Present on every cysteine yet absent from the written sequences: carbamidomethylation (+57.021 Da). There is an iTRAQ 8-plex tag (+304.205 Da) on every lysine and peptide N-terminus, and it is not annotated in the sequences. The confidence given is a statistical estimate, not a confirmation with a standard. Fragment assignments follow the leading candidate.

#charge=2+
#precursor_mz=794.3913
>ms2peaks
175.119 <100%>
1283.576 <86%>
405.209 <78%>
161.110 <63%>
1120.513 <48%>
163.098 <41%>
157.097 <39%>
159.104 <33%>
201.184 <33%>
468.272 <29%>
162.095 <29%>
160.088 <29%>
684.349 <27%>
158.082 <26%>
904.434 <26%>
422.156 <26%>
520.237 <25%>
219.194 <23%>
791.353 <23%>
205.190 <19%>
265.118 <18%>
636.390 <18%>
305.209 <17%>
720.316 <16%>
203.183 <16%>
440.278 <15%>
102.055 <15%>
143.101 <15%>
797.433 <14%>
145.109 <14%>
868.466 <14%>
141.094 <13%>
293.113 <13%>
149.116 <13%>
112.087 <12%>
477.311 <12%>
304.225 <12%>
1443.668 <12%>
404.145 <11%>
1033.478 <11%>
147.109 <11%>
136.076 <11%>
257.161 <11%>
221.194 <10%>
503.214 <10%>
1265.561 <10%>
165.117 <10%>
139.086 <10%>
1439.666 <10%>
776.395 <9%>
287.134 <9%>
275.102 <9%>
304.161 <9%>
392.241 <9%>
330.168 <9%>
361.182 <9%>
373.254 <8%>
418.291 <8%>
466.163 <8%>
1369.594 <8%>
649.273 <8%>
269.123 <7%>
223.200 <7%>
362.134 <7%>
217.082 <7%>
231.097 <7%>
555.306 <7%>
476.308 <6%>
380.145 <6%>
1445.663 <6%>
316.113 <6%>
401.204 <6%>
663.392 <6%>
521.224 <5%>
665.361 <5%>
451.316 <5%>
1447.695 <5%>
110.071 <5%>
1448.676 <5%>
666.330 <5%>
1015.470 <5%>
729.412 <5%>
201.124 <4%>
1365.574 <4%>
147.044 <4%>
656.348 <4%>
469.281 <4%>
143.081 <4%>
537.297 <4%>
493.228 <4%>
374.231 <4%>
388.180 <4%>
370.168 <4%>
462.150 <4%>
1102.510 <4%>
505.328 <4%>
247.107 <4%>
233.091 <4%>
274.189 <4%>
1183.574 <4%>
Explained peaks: 102.06 = imm(E), 112.09 = imm(R-17), 136.08 = imm(Y), 175.12 = y1, 287.13 = y2-17, 304.16 = y2, 316.11 = int. AED, 330.17 = int. SEL, 388.18 = y3-17, 401.20 = int. SELA, 405.21 = y3, 440.28 = a1, 468.27 = b1, 503.21 = y4-17, 520.24 = y4, 537.30 = b2-18, 555.31 = b2, 649.27 = y5, 656.35 = a3, 666.33 = b3-18, 684.35 = b3, 720.32 = y6, 791.35 = y7, 797.43 = b4, 868.47 = b5, 904.43 = y8, 1015.47 = y9-18, 1033.48 = y9, 1102.51 = y10-18, 1120.51 = y10, 1183.57 = b8
Sequence: YSELAAEDTER
How sure: 0.99
Close rivals: none
Mods: only the fixed ones
Formula: C60[13C]7H106N17[15N]O26
Error: -3.2 ppm
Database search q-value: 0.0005
From protein: HMG box domain-containing protein (PHATRDRAFT_50240, B7GDF0)
Precursor neutral mass: 1586.768 Da
Order not fixed by the main ion series: none

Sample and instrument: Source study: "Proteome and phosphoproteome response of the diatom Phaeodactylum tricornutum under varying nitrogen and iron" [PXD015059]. Species sampled: Phaeodactylum tricornutum. Sample conditions: material: cells. The protease here was trypsin. The measurements were made on LTQ Orbitrap Velos.